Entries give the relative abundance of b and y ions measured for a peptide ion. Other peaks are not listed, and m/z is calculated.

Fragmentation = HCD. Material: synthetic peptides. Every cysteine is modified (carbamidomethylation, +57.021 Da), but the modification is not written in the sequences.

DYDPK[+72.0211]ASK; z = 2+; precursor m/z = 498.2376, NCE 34
> 147.113 325 (y1)
> 234.145 138 (y2)
> 279.098 279 (b2)
> 301.679 103 (y5²⁺)
> 305.182 149 (y3)
> 394.124 37 (b3)
> 505.298 102 (y4)
> 602.351 999 (y5)
> 717.378 368 (y6)
> 849.362 97 (b7)

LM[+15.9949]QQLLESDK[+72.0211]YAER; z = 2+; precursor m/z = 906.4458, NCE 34
> 175.119 979 (y1)
> 261.127 633 (b2)
> 304.162 277 (y2)
> 375.199 271 (y3)
> 389.185 371 (b3)
> 517.244 298 (b4)
> 538.262 224 (y4)
> 630.328 245 (b5)
> 738.378 795 (y5)
> 853.405 158 (y6)
> 940.437 885 (y7)
> 1069.480 722 (y8)
> 1182.564 999 (y9)
> 1295.648 603 (y10)
> 1423.706 106 (y11)
> 1551.765 132 (y12)

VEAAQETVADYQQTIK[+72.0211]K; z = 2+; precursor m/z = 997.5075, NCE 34
> 147.113 122 (y1)
> 229.118 819 (b2)
> 300.155 788 (b3)
> 347.229 710 (y2)
> 371.193 222 (b4)
> 460.313 197 (y3)
> 499.251 128 (b5)
> 561.361 359 (y4)
> 628.294 66 (b6)
> 689.419 211 (y5)
> 817.478 163 (y6)
> 980.541 394 (y7)
> 1014.474 121 (b10)
> 1095.568 454 (y8)
> 1166.605 999 (y9)
> 1265.674 319 (y10)
> 1366.721 536 (y11)
> 1495.764 244 (y12)
> 1623.822 72 (y13)
> 1694.859 82 (y14)

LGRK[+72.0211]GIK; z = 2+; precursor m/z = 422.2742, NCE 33
> 147.113 639 (y1)
> 171.113 48 (b2)
> 260.197 413 (y2)
> 317.218 466 (y3)
> 327.214 999 (b3)
> 730.457 32 (y6)